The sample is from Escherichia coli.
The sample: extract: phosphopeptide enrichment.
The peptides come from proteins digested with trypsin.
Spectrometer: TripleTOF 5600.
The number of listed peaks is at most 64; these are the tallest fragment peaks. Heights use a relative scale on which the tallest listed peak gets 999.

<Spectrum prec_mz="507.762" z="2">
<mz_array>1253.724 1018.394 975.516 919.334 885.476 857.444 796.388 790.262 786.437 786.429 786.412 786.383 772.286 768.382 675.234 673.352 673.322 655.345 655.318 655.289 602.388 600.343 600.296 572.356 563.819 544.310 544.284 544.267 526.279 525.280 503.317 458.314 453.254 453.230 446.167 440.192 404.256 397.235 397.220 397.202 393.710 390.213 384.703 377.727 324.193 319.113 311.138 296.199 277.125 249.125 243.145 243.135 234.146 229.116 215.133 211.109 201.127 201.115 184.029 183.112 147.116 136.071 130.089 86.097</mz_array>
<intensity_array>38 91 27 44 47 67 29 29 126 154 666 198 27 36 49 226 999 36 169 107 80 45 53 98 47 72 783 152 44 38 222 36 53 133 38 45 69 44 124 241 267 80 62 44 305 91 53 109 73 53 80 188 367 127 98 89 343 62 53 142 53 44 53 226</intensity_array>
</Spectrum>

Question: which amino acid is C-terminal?
Lysine, K.

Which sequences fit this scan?
EVIEFYSK, 0.99

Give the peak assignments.
234.15 is y2; 397.20 is y3; 544.28 is y4; 673.32 is y5; 786.41 is y6; 393.71 is y6^2+; 885.48 is y7; 229.12 is b2; 130.09 is y1-NH3; 655.32 is y5-H2O; 768.38 is y6-H2O; 384.70 is y6-H2O^2+; 211.11 is b2-H2O; 324.19 is b3-H2O; 453.23 is b4-H2O; 600.30 is b5-H2O; 201.13 is a2; 243.14 is int. IE; 311.14 is int. FY; 86.10 is immonium L/I

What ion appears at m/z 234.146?
m/z 234.146 corresponds to y2, i.e. the last 2 residues (SK), charge 1+.

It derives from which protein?
Trigger factor (tig, P0A851), residues 383 to 390.

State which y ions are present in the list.
y2, y3, y4, y5, y6 and y7.